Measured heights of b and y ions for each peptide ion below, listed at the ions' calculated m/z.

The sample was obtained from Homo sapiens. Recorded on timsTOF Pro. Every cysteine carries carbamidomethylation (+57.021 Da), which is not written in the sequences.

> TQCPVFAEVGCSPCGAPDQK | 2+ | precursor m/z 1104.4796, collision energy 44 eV
390.144 [100.00] (b3)
487.251 [51.90] (y4)
558.288 [50.00] (y5)
586.265 [55.66] (b5)
733.334 [38.67] (b6)
804.371 [54.74] (b7)
872.393 [39.62] (y8)
1032.482 [19.81] (b9)
1176.477 [36.79] (y11)

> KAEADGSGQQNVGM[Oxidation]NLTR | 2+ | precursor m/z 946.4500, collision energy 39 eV
276.167 [78.81] (y2)
400.219 [65.87] (b4)
503.294 [27.05] (y4)
515.246 [100.00] (b5)
572.267 [42.36] (b6)
650.329 [54.10] (y5)
659.299 [29.42] (b7)
707.350 [67.04] (y6)
716.321 [64.70] (b8)
806.419 [61.18] (y7)
844.380 [56.49] (b9)
920.462 [43.53] (y8)
1048.520 [24.71] (y9)
1086.481 [51.76] (b11)
1176.579 [17.65] (y10)
1185.549 [12.94] (b12)
1377.654 [51.76] (y13)
1492.681 [34.11] (y14)

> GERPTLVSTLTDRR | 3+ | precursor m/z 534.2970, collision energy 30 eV
274.151 [62.26] (y4++)
330.693 [30.08] (y5++)
331.220 [34.96] (y2)
343.172 [31.47] (b3)
377.216 [48.24] (b7++)
381.217 [76.90] (y6++)
424.733 [37.06] (y7++)
440.225 [23.78] (b4)
446.247 [7.69] (y3)
474.267 [42.65] (y8++)
530.809 [34.28] (y9++)
541.273 [51.03] (b5)
547.295 [54.54] (y4)
581.333 [58.06] (y10++)
629.859 [78.32] (y11++)
654.357 [100.00] (b6)
660.379 [20.28] (y5)
713.886 [51.03] (b13++)
753.425 [18.88] (b7)
761.426 [28.66] (y6)
840.457 [45.46] (b8)
848.458 [27.27] (y7)
941.505 [34.96] (b9)
1270.664 [24.48] (b12)

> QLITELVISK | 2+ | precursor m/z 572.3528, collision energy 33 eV
234.145 [64.55] (y2)
242.150 [100.00] (b2)
347.229 [76.37] (y3)
355.234 [26.37] (b3)
446.297 [43.63] (y4)
456.282 [21.81] (b4)
559.381 [76.37] (y5)
688.424 [37.28] (y6)
698.408 [18.18] (b6)
789.472 [97.27] (y7)
902.556 [9.09] (y8)
1015.640 [9.09] (y9)

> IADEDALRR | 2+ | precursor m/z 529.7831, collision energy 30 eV
300.155 [39.09] (b3)
331.220 [24.13] (y2)
444.304 [60.94] (y3)
515.341 [83.89] (y4)
544.225 [77.00] (b5)
615.262 [87.35] (b6)
630.368 [11.49] (y5)
728.346 [87.35] (b7)
759.411 [100.00] (y6)
874.438 [35.62] (y7)
884.447 [62.06] (b8)
945.475 [37.94] (y8)

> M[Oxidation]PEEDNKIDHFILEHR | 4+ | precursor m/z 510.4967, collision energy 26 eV
312.178 [48.14] (y2)
441.220 [19.75] (y3)
476.262 [50.00] (y7++)
487.218 [46.92] (b8++)
533.775 [58.01] (y8++)
554.305 [100.00] (y4)
590.317 [35.79] (y9++)
613.261 [51.22] (b10++)
618.208 [25.93] (b5)
654.365 [46.29] (y10++)
667.389 [37.65] (y5)
743.338 [31.47] (b12++)
799.880 [6.17] (b13++)
897.942 [20.37] (y14++)
951.516 [27.78] (y7)